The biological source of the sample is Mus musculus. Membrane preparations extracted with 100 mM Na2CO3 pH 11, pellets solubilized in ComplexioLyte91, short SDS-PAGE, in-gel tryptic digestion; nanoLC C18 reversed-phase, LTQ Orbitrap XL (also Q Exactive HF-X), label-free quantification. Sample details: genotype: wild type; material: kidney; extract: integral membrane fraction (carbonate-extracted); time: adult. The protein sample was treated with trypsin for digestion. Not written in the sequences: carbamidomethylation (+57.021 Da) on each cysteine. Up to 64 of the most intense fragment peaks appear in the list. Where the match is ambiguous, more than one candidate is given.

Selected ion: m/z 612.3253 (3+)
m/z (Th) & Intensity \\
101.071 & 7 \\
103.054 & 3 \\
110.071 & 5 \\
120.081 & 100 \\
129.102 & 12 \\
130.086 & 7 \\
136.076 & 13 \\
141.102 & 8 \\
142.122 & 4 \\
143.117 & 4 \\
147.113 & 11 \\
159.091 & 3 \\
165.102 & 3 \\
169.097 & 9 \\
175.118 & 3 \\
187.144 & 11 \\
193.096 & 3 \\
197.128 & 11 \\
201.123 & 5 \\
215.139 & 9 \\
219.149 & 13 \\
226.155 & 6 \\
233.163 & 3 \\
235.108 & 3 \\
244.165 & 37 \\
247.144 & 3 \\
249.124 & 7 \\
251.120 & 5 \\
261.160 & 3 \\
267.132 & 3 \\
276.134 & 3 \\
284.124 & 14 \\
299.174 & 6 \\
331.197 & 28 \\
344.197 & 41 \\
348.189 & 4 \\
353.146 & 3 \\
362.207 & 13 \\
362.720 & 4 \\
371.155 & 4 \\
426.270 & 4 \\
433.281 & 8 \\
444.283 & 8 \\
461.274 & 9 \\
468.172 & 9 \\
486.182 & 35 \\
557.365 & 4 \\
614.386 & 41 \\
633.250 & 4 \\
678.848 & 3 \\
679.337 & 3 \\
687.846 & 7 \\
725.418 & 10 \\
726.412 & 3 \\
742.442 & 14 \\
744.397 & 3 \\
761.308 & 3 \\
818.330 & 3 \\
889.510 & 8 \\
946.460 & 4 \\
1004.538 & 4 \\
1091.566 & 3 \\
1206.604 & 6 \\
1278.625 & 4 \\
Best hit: ITFVPADSDFQGILSPK
Probability correct: 99%
Mods: none
Calculated mass: 1833.9513 Da
Source protein: Barttin (Bsnd, Q8VIM4)
Protein positions: 60-76
Neutral mass: 1833.954 Da
Order not fixed by the main ion series: I1-T2, P5-A6
Explained peaks:
  101.071 imm(Q)
  120.081 imm(F)
  129.102 y1-H2O
  130.086 y1-NH3
  141.102 PA-CO internal
  147.113 y1
  169.097 PA internal
  187.144 a2
  197.128 b2-H2O
  201.123 LS internal
  215.139 b2
  219.149 FV-CO internal
  226.155 y2-H2O
  244.165 y2
  247.144 FV internal
  249.124 TF internal
  276.134 FQ internal
  284.124 PAD internal
  331.197 y3
  344.197 b3-H2O
  348.189 TFV internal
  362.207 b3
  362.720 y7-H2O++
  371.155 PADS internal
  426.270 y4-H2O
  433.281 a4
  444.283 y4
  461.274 b4
  486.182 PADSD internal
  557.365 y5
  614.386 y6
  633.250 PADSDF internal
  678.848 y13-H2O++
  679.337 y13-NH3++
  687.846 y13++
  725.418 y7-NH3
  742.442 y7
  744.397 b7
  889.510 y8
  946.460 b9
  1004.538 y9
  1091.566 y10
  1206.604 y11